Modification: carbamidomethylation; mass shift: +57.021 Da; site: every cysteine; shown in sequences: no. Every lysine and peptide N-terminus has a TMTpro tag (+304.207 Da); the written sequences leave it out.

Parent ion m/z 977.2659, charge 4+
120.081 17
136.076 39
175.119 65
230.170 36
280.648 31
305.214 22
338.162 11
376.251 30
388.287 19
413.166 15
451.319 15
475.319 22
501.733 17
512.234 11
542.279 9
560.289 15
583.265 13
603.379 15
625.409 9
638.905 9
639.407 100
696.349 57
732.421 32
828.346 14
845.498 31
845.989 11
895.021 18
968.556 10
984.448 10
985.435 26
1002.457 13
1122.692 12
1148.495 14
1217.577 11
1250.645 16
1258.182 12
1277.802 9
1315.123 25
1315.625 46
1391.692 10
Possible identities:
#1 AVQEIKPGEEVFTSYIDLLYPTEDRNDR	99%
Formula: C162[13C]14H275N39[15N]4O56 | Precursor error: +0.0 ppm | Explained intensity: 83% | Backbone bonds with an ion: 14 of 27 | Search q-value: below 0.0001 | Neutral mass: 3905.034 Da | Residues whose order the peaks leave open: P7-V11, T13-D17, P21-E23, R25-D27
Matched peaks:
F immonium	120.081
Y immonium	136.076
y1	175.119
y4++	280.648
cleaved tag	305.214
y5++	338.162
b1	376.251
internal PGEE	413.166
b2	475.319
y8++	501.733
internal PGEEV	512.234
y4-H2O	542.279
y4	560.289
y9++	583.265
b3	603.379
b6++	639.407
y11++	696.349
b4	732.421
b5	845.498
b11++	895.021
b12++	968.556
y8-H2O	984.448
y8-NH3	985.435
y8	1002.457
y9-NH3	1148.495
b17++	1258.182
b6	1277.802
y22++	1315.123
y22++ isotope	1315.625
y11	1391.692

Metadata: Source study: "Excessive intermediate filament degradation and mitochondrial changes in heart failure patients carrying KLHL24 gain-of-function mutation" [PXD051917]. Species: Homo sapiens. Enzyme used for proteolysis: trypsin. Mass spectrometer: Orbitrap Exploris 480. Fragmentation method: HCD.